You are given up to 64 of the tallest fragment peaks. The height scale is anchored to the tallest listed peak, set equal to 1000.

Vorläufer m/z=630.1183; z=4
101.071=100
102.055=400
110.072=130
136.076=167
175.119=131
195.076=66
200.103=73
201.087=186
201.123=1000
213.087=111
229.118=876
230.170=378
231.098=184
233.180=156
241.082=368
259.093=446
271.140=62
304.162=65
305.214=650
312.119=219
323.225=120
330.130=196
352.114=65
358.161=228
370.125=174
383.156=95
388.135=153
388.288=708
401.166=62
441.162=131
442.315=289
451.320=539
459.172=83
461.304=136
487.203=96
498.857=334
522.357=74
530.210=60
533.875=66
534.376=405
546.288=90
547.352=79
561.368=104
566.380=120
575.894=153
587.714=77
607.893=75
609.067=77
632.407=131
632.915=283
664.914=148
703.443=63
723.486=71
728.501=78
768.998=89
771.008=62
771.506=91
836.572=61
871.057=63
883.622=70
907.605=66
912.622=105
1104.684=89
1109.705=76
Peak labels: 451.320 [y1 +K[TMTpro]], 883.622 [y2 +K[TMTpro]], 442.315 [y2^2], 498.857 [y3^2 +L], 534.376 [y4^2 +A], 607.893 [y5^2 +M[Oxidation]], 664.914 [y6^2 +N], 587.714 [y7^3 +K[TMTpro]], 229.118 [b2 +VE], 358.161 [b3 +E], 487.203 [b4 +E], 575.894 [y5-CH4SO^2], 632.915 [y6-CH4SO^2], 201.123 [a2], 271.140 [int. AAQ], 312.119 [int. EEA-H2O], 330.130 [int. EEA], 370.125 [int. EEE-H2O], 388.135 [int. EEE], 401.166 [int. EEAA], 459.172 [int. EEEA], 632.407 [int. AQK[TMTpro]], 703.443 [int. AAQK[TMTpro]], 101.071 [Imm-Q], 102.055 [Imm-E], 305.214 [whole tag]
Suggested sequence: VEEEAAQK[TMTpro]NM[Oxidation]ALK[TMTpro]K[TMTpro] (near certain, 99%)
Modifications: a TMTpro tag on K8, oxidation on M10, a TMTpro tag on K13 and a TMTpro tag on K14
Monoisotopic mass: 2516.4454 Da
Mass error: -0.5 ppm
Cleavages seen: 10 of 13
From protein: Myosin-9 (MYH9, P35579)
Position in protein: 1092-1105
Precursor neutral mass: 2516.444 Da
Residues whose order the peaks leave open: V1-E2, A5-Q7

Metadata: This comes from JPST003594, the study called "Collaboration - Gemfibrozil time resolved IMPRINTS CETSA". The sample analysed here came from Homo sapiens. Sample conditions: strain: PC3; fraction: 12. Proteins were digested with trypsin. The instrument in this experiment was Q Exactive; ions were fragmented by HCD.